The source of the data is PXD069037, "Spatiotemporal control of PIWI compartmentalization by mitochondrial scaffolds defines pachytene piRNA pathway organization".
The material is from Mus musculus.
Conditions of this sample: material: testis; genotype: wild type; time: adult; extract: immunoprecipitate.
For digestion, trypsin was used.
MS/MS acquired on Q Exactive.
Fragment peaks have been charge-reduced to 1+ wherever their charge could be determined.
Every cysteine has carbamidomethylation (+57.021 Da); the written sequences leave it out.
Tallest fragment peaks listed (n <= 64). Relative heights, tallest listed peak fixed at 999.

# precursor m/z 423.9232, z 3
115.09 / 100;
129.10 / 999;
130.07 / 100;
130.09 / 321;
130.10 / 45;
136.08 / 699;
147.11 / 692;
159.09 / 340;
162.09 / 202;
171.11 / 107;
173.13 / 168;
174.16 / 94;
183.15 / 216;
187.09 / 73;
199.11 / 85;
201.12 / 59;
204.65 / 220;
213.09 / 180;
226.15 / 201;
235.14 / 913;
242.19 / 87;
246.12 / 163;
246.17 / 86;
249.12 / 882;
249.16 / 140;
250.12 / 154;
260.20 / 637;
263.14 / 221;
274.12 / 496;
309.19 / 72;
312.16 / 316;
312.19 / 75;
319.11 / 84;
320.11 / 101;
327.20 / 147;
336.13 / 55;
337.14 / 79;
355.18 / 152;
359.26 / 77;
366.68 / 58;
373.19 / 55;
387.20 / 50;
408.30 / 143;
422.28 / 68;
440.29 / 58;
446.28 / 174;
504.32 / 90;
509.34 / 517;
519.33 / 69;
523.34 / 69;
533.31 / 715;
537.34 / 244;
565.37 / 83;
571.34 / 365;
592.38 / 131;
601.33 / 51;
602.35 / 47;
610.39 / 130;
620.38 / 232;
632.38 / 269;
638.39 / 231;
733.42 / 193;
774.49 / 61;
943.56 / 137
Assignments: 147.11 = y1 +K, 260.20 = y2 +L, 446.28 = y3 +W, 533.31 = y4 +S, 632.38 = y5 +V, 733.42 = y6 +T, 943.56 = y8 +PI, 199.11 = b2 +TP, 327.20 = b3 +K, 537.34 = b5 +PI, 638.39 = b6 +T, 129.10 = y1-H2O, 130.09 = y1-NH3, 242.19 = y2-H2O, 309.19 = b3-H2O, 519.33 = b5-H2O, 620.38 = b6-H2O, 171.11 = a2, 509.34 = a5, 610.39 = a6, 312.19 = int PIT, 355.18 = int VSW-H2O, 373.19 = int VSW, 387.20 = int SWL, 440.29 = int KPIT, 159.09 = imm. W, 130.10 = y1-H2O M+1
Rank 1: TPKPITVSWLK (99%)
Modifications: none | Calculated monoisotopic mass: 1268.7493 Da | Precursor mass error: -1.2 ppm | Explained intensity: 49% | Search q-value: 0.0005 | Protein's organism: Mus musculus